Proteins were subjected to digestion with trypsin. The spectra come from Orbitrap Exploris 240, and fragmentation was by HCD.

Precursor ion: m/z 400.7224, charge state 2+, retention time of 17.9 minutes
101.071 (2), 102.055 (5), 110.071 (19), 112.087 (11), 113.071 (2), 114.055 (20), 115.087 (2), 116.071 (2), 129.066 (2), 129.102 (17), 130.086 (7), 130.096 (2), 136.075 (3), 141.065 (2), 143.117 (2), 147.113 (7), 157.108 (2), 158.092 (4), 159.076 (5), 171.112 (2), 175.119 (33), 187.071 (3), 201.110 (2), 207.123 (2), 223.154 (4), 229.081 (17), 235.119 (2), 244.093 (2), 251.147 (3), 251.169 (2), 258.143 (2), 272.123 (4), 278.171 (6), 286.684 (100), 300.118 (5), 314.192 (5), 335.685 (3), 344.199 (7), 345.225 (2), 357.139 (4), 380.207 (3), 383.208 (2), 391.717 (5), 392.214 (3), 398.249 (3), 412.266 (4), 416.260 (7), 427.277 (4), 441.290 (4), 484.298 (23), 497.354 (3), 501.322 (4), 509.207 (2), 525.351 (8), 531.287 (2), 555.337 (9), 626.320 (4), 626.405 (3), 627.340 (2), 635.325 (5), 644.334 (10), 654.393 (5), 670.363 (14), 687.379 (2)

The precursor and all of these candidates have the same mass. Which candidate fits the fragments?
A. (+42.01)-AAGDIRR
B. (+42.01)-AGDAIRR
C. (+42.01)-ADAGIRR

C
b and y ion matches: 6 for A, 6 for B and 11 for C.

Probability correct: 98%
Peak annotations: 175.119 = y1+; 501.322 = y4+; 251.169 = y4++; 286.684 = y5++; 687.379 = y6+; 344.199 = y6++; 114.055 = b1+; 229.081 = b2+; 300.118 = b3+; 357.139 = b4+; 626.320 = b6+; 157.108 = y1-H2O+; 158.092 = y1-NH3+; 314.192 = y2-NH3+; 427.277 = y3-NH3+; 484.298 = y4-NH3+; 555.337 = y5-NH3+; 278.171 = y5-NH3++; 670.363 = y6-NH3+; 335.685 = y6-NH3++; 272.123 = a3+; 391.717 = p-H2O++; 392.214 = p-NH3++; 101.071 = internal-AG-CO; 129.066 = internal-AG; 143.117 = internal-GI-CO; 159.076 = internal-DA-CO; 171.112 = internal-GI; 187.071 = internal-DA; 244.093 = internal-DAG; 398.249 = internal-AGIR; 112.087 = immonium R-NH3